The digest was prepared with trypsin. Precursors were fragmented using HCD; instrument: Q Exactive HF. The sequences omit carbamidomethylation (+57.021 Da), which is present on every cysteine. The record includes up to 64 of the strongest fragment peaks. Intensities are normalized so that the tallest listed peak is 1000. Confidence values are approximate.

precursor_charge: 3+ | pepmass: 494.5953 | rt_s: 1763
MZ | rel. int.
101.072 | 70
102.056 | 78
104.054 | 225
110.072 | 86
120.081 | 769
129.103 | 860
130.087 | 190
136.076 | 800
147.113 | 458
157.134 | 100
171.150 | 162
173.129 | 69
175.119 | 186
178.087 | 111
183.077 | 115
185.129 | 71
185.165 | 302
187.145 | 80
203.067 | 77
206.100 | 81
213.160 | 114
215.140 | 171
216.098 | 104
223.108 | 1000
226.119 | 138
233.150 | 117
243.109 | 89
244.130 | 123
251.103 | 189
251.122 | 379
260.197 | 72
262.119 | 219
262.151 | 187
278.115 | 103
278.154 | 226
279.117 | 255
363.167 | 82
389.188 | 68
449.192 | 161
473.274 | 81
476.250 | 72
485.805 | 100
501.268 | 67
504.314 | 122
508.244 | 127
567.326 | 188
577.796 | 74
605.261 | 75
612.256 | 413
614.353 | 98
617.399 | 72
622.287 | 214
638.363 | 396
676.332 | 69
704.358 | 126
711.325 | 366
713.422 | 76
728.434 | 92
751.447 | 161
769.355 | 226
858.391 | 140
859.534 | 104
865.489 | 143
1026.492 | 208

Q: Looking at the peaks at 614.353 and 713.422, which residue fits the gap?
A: Delta = 99.069; match: valine (V) (residue mass 99.068).

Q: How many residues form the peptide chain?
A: A total of 13 residues.

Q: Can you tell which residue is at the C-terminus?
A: Lysine, i.e. K.

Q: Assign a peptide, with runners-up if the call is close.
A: IVDKGTVFNTEMK
Match confidence: confident
Runners-up: n/a

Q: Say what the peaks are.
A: 129.10 = y1-H2O | 120.08 = imm. F | 147.11 = y1 | 185.17 = a2 | 278.15 = y2 | 769.36 = y6 | 104.05 = imm. M | 622.29 = y5 | 1026.49 = y9 | 130.09 = y1-NH3 | 508.24 = y4 | 213.16 = b2 | 614.35 = b6 | 363.17 = FNT internal | 102.06 = imm. E | 713.42 = b7 | 605.26 = y5-NH3 | 577.80 = y10²⁺ | 676.33 = y12-NH3²⁺ | 389.19 = y3-H2O

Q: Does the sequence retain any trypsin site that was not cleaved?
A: 1 (after K4).

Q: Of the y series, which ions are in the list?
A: y1, y2, y4, y5, y6, y9 and y10.